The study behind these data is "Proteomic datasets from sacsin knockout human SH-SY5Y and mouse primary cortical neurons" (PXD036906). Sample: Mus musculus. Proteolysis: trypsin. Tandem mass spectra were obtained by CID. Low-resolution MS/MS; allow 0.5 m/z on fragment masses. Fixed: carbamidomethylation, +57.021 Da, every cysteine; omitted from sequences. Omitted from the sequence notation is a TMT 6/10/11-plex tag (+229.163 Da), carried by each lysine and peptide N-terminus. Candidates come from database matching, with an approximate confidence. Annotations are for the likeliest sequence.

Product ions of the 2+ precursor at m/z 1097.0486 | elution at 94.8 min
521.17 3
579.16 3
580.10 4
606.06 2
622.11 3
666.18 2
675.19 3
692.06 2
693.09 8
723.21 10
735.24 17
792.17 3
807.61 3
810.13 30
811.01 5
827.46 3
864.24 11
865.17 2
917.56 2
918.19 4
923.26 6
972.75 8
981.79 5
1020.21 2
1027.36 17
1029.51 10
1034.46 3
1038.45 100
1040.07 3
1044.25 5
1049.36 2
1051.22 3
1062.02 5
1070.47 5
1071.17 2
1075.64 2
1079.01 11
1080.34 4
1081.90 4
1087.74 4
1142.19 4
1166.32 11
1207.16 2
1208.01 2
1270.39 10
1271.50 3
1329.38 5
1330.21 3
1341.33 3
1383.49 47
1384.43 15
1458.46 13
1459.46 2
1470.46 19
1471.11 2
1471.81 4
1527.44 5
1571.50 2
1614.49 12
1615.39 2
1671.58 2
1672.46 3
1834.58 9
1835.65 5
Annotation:
- 579.16: y5
- 666.18: y6 +S
- 723.21: y7 +G
- 810.13: y8 +S
- 923.26: y9 +I
- 1051.22: y10 +Q
- 1166.32: y11 +D
- 1329.38: y12 +Y
- 1458.46: y13 +E
- 1571.50: y14 +I
- 1672.46: y15 +T
- 521.17: b2 +QY
- 622.11: b3 +T
- 735.24: b4 +I
- 864.24: b5 +E
- 1027.36: b6 +Y
- 1270.39: b8 +DQ
- 1383.49: b9 +I
- 1470.46: b10 +S
- 1527.44: b11 +G
- 1614.49: b12 +S
- 1671.58: b13 +G
- 1834.58: b14 +Y
- 792.17: y8-H2O
- 1087.74: parent-H2O++
- 811.01: y8 iso1
- 865.17: b5 iso1
- 1271.50: b8 iso1
- 1330.21: y12 iso1
- 1384.43: b9 iso1
- 1459.46: y13 iso1
- 1615.39: b12 iso1
Call: QYTIEYDQISGSGYQLV 0.98
PTMs: only the fixed ones
Precursor mass error: -0.6 ppm
Matched intensity: 56%
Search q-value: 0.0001
From protein: Palmitoyltransferase ZDHHC17 (Zdhhc17, Q80TN5)
Species: Mus musculus
Measured neutral mass: 2192.083 Da
Stretches of unproven order: Q1-Y2, Q15-V17